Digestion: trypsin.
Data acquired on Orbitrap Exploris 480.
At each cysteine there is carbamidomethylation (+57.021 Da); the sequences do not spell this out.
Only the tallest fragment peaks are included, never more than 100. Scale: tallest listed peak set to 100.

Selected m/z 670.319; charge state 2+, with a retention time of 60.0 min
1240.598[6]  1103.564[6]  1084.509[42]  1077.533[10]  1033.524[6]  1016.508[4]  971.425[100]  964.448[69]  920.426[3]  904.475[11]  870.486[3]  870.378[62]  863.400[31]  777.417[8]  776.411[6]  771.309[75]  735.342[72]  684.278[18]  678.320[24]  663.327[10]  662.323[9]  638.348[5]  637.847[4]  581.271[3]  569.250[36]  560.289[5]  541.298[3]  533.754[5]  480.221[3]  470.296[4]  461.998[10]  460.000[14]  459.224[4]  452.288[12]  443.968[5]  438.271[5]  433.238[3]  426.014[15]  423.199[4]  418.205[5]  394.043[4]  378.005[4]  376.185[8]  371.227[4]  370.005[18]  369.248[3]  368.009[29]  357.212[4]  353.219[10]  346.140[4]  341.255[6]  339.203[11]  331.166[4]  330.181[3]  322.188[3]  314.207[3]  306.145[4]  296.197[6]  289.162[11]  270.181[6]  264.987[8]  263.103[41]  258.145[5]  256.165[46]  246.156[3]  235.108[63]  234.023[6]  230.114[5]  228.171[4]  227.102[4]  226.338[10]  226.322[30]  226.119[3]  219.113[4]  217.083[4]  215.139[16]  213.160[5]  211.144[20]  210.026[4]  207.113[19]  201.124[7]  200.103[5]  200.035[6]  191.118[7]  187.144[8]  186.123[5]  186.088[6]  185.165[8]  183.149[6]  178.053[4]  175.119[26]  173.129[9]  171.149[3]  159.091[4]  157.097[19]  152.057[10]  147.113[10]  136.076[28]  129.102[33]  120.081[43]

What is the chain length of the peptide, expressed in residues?
It contains 11 residues.

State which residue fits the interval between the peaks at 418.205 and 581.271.
The spacing of 163.066 matches tyrosine (Y), whose residue mass is 163.063.

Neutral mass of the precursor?
(m/z − 1.00728) × 2 = 1338.623 Da.

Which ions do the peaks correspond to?
  175.119 y1 +R
  289.162 y2 +N
  418.205 y3 +E
  581.271 y4 +Y
  678.320 y5 +P
  735.342 y6 +G
  863.400 y7 +Q
  964.448 y8 +T
  1077.533 y9 +I
  263.103 b2 +N[+0.9840]F
  376.185 b3 +I
  423.199 y7-H2O++
  459.224 b4-H2O
  235.108 a2
  120.081 imm(F)
  136.076 imm(Y)

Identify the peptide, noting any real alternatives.
N[+0.9840]FITQGPYENR
Estimated confidence: 98%

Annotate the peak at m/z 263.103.
Peak m/z 263.103 -> b2: the first 2 residues (NF), charge 1+.

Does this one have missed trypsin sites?
Missed sites: 0.

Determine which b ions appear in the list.
b2 and b3.

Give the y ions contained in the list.
y1, y2, y3, y4, y5, y6, y7, y8 and y9.